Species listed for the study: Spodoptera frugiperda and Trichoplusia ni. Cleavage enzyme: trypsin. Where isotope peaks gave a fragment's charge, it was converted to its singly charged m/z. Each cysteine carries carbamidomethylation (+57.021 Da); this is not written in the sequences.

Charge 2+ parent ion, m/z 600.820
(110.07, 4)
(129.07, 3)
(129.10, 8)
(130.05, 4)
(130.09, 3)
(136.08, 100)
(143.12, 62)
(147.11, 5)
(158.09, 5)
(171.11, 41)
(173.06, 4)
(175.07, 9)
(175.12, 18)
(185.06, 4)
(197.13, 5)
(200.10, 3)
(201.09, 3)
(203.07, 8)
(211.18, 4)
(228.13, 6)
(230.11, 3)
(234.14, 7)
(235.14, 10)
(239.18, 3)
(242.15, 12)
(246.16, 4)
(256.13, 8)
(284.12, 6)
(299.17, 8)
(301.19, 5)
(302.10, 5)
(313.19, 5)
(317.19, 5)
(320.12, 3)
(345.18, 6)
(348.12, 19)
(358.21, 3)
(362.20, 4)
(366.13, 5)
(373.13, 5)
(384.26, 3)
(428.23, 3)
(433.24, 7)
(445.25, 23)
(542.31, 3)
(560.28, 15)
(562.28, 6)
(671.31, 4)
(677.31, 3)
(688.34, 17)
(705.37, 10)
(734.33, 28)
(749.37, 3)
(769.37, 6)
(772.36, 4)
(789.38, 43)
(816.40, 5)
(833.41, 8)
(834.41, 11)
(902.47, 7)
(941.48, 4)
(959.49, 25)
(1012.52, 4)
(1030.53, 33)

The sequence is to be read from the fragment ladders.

Neutral mass 1199.625 Da (precursor m/z 600.820, 2+).

y ions in order from the C-terminus, measured from water plus a proton (19.018):
y1 175.12: +156.10 = R
y2 246.16: +71.04 = A
y3 317.19: +71.03 = A
y4 445.25: +128.06 = Q
y5 560.28: +115.03 = D
y6 688.34: +128.06 = Q
y7 789.38: +101.04 = T
y8 902.47: +113.09 = L/I
y9 959.49: +57.02 = G
y10 1030.53: +71.04 = A
Going from the last y ion to the whole peptide (MH+): 170.10 = possibly A + V, or G + L/I (order not shown)

b ladder as read from the N-terminus, with a proton (1.007) as the base:
b2 171.11: +170.10 = possibly A + V, or G + L/I (order not shown)
b3 242.15: +71.04 = A
b4 299.17: +57.02 = G

Reading, N- to C-terminus: (170.10 Da)AGLTQDQAAR (unresolved stretches are given as masses). Leu and Ile weigh the same, so both are written L.

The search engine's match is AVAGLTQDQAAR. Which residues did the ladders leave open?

170.10 = AV (calculated 170.106)
Total: 1199.626 Da calculated, 1199.625 Da from the precursor.

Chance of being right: 99%
Assignments: [(129.07, "int(AG)"), (143.12, "a2"), (158.09, "y1-NH3"), (171.11, "b2"), (175.12, "y1"), (200.10, "int(QA)"), (228.13, "int(VAG)"), (230.11, "int(TQ)"), (242.15, "b3"), (246.16, "y2"), (299.17, "b4"), (317.19, "y3"), (428.23, "y4-NH3"), (445.25, "y4"), (560.28, "y5"), (671.31, "y6-NH3"), (688.34, "y6"), (772.36, "y7-NH3"), (789.38, "y7"), (902.47, "y8"), (941.48, "y9-H2O"), (959.49, "y9"), (1012.52, "y10-H2O"), (1030.53, "y10")]